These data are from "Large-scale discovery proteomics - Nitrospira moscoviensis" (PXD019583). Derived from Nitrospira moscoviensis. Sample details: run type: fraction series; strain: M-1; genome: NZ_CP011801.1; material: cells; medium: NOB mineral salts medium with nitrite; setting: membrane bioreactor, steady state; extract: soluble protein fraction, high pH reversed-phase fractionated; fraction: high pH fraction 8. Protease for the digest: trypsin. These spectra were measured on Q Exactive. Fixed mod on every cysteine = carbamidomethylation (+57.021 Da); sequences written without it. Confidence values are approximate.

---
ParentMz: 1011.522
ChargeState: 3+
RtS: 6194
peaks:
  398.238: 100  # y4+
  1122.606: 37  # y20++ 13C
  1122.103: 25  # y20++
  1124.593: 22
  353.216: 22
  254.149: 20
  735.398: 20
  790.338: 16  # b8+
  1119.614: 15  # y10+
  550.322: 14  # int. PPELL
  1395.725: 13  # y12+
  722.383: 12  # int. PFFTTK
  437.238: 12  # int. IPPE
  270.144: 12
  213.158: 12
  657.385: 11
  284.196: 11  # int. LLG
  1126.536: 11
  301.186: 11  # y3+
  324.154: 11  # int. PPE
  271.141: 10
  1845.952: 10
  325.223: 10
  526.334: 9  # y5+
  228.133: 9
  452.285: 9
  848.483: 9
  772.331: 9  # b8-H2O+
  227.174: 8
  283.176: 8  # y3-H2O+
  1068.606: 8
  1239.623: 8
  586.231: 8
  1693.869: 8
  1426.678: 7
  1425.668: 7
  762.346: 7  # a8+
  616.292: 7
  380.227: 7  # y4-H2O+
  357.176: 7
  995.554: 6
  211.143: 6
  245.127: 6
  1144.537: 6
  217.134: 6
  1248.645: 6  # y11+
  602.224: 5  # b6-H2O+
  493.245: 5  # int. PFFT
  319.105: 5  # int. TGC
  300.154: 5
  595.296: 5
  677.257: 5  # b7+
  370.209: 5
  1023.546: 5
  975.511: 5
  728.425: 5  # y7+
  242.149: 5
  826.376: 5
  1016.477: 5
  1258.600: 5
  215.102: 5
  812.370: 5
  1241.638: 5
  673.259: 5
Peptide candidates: {"VSDTGCGIPPELLGQIFEPFFTTKPPGK": "probable"}
Molecular formula: C140H214N32O41S; Explained intensity: 50%; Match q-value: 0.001; Organism: Nitrospira moscoviensis; Precursor neutral mass: 3031.544 Da; Order taken from the database: V1-G7, P9-I16, P19-F21, P26-K28